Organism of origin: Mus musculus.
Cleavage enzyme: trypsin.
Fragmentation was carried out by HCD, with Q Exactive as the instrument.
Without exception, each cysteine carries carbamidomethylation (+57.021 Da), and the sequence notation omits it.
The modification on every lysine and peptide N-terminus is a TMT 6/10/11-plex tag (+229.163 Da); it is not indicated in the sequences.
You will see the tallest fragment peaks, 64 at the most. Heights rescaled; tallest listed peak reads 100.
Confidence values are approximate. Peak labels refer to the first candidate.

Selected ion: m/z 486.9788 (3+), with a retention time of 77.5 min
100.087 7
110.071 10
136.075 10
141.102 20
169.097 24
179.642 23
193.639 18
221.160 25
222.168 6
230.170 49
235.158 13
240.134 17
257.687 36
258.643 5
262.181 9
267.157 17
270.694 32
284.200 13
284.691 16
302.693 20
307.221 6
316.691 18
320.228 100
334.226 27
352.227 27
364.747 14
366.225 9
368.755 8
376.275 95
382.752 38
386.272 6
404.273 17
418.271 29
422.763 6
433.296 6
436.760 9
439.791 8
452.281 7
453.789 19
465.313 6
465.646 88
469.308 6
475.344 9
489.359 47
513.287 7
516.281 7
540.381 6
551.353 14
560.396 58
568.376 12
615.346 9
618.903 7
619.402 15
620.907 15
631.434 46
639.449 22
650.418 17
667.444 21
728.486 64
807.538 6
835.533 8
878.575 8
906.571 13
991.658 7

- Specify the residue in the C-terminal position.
  Lysine, K.

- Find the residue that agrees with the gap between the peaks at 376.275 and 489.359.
  The interval measures 113.084 and matches leucine or isoleucine (L/I), residue mass 113.084.

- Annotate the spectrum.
  376.275 = y1 +K, 489.359 = y2 +L, 560.396 = y3 +A, 631.434 = y4 +A, 728.486 = y5 +P, 364.747 = y5++, 386.272 = b1 +R, 193.639 = b1++, 267.157 = b2++ +M[Oxidation], 316.691 = b3++ +V, 366.225 = b4++ +V, 469.308 = b2-CH4SO, 516.281 = b2-NH3, 258.643 = b2-NH3++, 568.376 = b3-CH4SO, 615.346 = b3-NH3, 667.444 = b4-CH4SO, 835.533 = b6-CH4SO, 906.571 = b7-CH4SO, 465.646 = precursor-CH4SO+++, 240.134 = int PAA, 230.170 = whole tag

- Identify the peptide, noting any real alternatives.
  RM[Oxidation]VVPAALK
Probability: 99%

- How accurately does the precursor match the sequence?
  Theoretical m/z = 486.9792, thus error = -0.8 ppm.

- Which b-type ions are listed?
  b1, b2, b3 and b4.

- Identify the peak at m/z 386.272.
  You are looking at b1 at m/z 386.272, which corresponds to the first residue (R), charge 1+.